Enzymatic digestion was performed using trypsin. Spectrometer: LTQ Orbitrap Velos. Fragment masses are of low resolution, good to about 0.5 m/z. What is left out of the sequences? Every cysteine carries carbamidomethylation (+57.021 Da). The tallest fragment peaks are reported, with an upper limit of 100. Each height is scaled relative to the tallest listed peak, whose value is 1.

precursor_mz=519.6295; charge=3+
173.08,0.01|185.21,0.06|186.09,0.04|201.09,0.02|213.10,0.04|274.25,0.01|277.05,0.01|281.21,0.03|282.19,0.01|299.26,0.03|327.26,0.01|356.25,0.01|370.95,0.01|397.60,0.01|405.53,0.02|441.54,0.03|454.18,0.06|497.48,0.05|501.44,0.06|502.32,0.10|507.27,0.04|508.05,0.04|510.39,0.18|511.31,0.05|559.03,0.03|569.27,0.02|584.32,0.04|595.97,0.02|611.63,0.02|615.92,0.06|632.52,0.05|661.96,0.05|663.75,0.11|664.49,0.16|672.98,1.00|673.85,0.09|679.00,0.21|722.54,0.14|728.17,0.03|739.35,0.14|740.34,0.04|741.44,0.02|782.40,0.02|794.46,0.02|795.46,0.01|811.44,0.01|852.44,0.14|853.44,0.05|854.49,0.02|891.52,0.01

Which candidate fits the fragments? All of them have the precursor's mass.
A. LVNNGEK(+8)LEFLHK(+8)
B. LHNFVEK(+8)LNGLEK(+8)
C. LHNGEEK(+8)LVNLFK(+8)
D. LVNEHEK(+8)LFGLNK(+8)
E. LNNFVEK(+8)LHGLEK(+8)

A, peptide LVNNGEK(+8)LEFLHK(+8). The b and y ions that match come to 11 for A, 6 for B, 3 for C, 5 for D and 4 for E.

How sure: 99%
Marked peaks: 672.98 (y11²⁺) | 722.54 (y12²⁺) | 615.92 (y10²⁺) | 185.21 (a2) | 213.10 (b2) | 299.26 (a3) | 559.03 (y9²⁺) | 794.46 (y6)